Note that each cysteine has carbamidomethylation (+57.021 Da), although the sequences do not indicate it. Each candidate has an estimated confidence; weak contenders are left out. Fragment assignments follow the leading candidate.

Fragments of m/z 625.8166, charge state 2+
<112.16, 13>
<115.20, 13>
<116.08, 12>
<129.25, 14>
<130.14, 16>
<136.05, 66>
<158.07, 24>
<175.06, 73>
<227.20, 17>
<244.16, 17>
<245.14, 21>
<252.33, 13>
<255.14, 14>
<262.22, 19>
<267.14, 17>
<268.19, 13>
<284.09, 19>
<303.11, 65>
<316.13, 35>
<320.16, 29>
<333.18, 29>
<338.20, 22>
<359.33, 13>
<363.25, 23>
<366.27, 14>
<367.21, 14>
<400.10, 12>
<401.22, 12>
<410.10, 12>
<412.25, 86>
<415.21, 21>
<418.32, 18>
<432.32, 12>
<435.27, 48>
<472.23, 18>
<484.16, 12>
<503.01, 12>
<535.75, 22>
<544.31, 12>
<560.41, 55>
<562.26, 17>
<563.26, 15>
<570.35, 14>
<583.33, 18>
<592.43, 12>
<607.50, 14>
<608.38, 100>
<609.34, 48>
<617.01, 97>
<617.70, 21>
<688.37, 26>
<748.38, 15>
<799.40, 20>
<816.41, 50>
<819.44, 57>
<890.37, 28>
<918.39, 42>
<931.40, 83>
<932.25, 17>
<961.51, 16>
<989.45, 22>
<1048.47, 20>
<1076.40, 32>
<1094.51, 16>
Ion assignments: 175.06: y1; 262.22: y2; 333.18: y3; 432.32: y4; 252.33: y5^2+; 560.41: y6; 688.37: y7; 816.41: y8; 931.40: y9; 544.31: y10^2+; 320.16: b2; 435.27: b3; 563.26: b4; 748.38: b6; 819.44: b7; 918.39: b8; 989.45: b9; 1076.40: b10; 158.07: y1-NH3; 244.16: y2-H2O; 245.14: y2-NH3; 316.13: y3-NH3; 415.21: y4-NH3; 799.40: y8-NH3; 303.11: b2-NH3; 961.51: a9; 1048.47: a10; 617.01: prec-H2O^2+; 932.25: y9 M+1
Matches:
1. YRDQQGAVASR (99%)
Modified residues: none
Elemental formula: C51H83N19O18
Precursor mass error: +1.8 ppm
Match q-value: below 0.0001
Measured neutral mass: 1249.619 Da

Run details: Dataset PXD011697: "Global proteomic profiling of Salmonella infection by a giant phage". Taxon: Salmonella phage SPN3US. Sample conditions: material: cells; medium: M9CA medium with glucose. Proteins were cut into peptides with trypsin. Mass spectrometer: Orbitrap Fusion Lumos. MS2 resolution: low (0.5 m/z tolerance).